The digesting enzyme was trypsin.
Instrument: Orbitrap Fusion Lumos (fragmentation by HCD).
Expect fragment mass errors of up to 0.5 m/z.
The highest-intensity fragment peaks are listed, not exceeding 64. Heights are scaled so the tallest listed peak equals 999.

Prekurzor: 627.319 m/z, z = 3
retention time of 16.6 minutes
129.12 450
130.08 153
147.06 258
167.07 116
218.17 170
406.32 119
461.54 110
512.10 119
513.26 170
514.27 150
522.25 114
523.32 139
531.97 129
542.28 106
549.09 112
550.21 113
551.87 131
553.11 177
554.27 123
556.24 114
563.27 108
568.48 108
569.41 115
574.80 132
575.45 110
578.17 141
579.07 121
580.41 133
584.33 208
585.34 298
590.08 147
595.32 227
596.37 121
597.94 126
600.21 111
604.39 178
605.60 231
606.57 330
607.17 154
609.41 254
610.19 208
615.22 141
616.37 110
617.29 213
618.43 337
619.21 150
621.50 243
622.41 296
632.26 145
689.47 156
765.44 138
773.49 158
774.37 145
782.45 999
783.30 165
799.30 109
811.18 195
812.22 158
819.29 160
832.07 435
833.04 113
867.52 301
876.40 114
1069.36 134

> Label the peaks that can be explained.
147.06 = y1; 218.17 = y2; 617.29 = y6; 406.32 = y7²⁺; 605.60 = y11²⁺; 513.26 = b4; 584.33 = b5; 799.30 = b7; 632.26 = b11²⁺; 689.47 = b12²⁺; 782.45 = b14²⁺; 832.07 = b15²⁺; 867.52 = b16²⁺; 773.49 = b14-H2O²⁺; 129.12 = a1 or y1-H2O; 621.50 = parent-H2O³⁺

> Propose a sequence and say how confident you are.
REQVASQAAQH[Carbamidomethyl]NADVAK (90%)

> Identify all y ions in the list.
y1, y2, y6, y7 and y11.